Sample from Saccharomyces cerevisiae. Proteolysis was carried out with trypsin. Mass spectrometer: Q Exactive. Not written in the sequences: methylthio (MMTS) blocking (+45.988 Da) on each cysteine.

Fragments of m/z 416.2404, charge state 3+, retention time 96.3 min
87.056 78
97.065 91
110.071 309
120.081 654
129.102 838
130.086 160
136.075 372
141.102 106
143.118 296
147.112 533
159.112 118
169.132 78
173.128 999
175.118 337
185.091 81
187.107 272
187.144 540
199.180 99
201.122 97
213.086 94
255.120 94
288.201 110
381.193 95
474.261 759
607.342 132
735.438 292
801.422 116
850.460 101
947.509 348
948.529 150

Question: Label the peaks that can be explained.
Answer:
mz,ion
147.112,y1 +K
607.342,y5
735.438,y6 +K
850.460,y7 +D
947.509,y8 +P
474.261,y8²⁺
187.107,b2 +VS
129.102,y1-H2O
130.086,y1-NH3
159.112,a2
173.128,internal SI-CO
185.091,internal PD-CO
201.122,internal SI
213.086,internal PD
120.081,Imm-F

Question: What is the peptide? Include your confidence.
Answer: VSIPDKAELFK
Confidence in the match: 0.99

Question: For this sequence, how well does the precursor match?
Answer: The calculated m/z is 416.2396, so the error is +2.0 ppm.

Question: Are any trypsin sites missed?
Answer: 1, located after K6.

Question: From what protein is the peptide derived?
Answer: Iron transporter SMF3 (SMF3, Q12078), residues 174 to 184.